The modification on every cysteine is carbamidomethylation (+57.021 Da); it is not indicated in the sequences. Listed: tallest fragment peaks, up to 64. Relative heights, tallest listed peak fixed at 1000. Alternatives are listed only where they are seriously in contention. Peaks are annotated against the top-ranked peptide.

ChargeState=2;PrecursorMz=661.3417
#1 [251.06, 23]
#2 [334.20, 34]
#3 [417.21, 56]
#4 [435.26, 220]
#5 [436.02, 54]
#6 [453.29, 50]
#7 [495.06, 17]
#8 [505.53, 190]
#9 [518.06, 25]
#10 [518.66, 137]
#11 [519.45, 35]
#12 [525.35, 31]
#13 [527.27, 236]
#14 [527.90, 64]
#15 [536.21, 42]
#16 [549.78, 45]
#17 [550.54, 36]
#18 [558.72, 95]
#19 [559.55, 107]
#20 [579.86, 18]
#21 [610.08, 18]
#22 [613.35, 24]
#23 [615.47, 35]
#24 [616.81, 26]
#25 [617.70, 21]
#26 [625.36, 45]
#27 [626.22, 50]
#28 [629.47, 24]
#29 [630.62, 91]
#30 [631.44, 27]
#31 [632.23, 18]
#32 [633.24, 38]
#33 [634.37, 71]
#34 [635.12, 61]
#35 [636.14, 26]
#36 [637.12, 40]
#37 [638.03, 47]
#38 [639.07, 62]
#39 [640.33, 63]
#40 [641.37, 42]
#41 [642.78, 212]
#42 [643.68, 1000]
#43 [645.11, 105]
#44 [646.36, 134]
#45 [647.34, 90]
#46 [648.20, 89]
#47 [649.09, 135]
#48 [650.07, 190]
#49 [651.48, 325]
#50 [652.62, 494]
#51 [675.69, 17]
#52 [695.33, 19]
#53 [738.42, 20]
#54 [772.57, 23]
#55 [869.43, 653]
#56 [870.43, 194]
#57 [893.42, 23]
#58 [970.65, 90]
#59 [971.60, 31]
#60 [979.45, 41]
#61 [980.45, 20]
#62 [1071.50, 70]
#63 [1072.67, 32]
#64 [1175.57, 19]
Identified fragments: 417.21 (y_3 +TYK[+6.0201]) | 772.57 (y_6 +LQN) | 869.43 (y_7 +P) | 970.65 (y_8 +T) | 1071.50 (y_9 +T) | 536.21 (y_9++) | 251.06 (b_2 +YS) | 453.29 (b_4 +TT) | 527.27 (y_9-H2O++) | 334.20 (b_3-H2O) | 645.11 (b_6-H2O) | 435.26 (b_4-H2O or y_7++) | 652.62 (precursor-H2O++) | 870.43 (y_7 isotope) | 971.60 (y_8 isotope) | 1072.67 (y_9 isotope)
Putative peptide: YSTTPLQNTYK[+6.0201]
Estimated confidence: 99%
Elemental formula: C53[13C]6H90N14O20 | Calculated mass: 1320.6657 Da | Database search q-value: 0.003 | Organism: Saccharomyces cerevisiae | Observed mass: 1320.669 Da

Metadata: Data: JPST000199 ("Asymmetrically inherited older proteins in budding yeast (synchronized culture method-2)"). The specimen is from Saccharomyces cerevisiae. Conditions of this sample: run type: fraction series; material: daughter cells; time: one synchronized cell cycle from virgin G1 cells; fraction: 21. Digest: trypsin. MS used: LTQ Orbitrap. Fragment m/z values are accurate only to about 0.5.